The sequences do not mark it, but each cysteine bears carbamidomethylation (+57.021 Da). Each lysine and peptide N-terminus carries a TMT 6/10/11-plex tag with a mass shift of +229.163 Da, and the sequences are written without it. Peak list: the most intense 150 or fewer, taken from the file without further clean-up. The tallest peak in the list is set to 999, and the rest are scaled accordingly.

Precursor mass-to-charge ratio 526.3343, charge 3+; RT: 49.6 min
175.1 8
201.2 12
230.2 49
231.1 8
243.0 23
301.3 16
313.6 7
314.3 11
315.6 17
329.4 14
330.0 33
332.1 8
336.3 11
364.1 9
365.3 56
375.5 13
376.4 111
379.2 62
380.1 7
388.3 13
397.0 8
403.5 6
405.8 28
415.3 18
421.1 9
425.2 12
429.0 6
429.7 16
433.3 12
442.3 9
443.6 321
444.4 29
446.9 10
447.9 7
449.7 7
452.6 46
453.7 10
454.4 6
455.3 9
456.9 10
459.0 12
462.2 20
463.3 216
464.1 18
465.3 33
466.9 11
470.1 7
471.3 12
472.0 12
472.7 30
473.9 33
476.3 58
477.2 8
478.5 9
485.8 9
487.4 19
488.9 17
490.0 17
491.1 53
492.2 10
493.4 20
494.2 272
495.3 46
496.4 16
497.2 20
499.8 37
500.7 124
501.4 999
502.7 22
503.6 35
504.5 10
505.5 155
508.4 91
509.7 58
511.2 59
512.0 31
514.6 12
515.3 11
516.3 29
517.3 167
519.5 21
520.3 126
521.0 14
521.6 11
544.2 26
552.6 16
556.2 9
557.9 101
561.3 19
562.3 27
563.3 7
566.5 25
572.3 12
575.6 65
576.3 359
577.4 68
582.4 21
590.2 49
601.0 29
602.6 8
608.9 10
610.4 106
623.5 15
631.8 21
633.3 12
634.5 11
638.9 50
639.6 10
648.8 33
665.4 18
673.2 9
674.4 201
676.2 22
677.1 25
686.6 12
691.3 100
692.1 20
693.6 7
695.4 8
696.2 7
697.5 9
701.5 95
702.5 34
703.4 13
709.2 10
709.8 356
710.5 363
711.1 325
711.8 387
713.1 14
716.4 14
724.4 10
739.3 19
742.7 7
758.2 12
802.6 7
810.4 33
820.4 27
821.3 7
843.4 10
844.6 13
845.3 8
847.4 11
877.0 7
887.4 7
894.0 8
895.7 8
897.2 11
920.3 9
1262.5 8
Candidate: AKVEDISK
Match confidence: almost certain
Mods: only the fixed ones | Chemical formula: C62[13C]12H128N13[15N]3O20 | Precursor mass error: +0.4 ppm | Bond coverage: 6 of 7 | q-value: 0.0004 | Protein match: E3 ubiquitin-protein ligase TTC3 (Ttc3, O88196) | Residues: 1188-1195
Assigned peaks: 376.4 y1; 379.2 b3^2; 443.6 b4^2; 463.3 y2; 464.1 y2 13C; 501.4 b5^2; 520.3 precursor-H2O^3; 557.9 b6^2; 576.3 y3; 577.4 y3 13C; 638.9 y7^2; 674.4 y4-NH3; 691.3 y4; 820.4 y5; 821.3 y5 13C

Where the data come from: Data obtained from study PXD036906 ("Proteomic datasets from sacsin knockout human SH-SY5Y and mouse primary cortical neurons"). The material is from Mus musculus. The digesting enzyme was trypsin. Precursor fragmentation: CID. Fragment masses are of low resolution, good to about 0.5 m/z.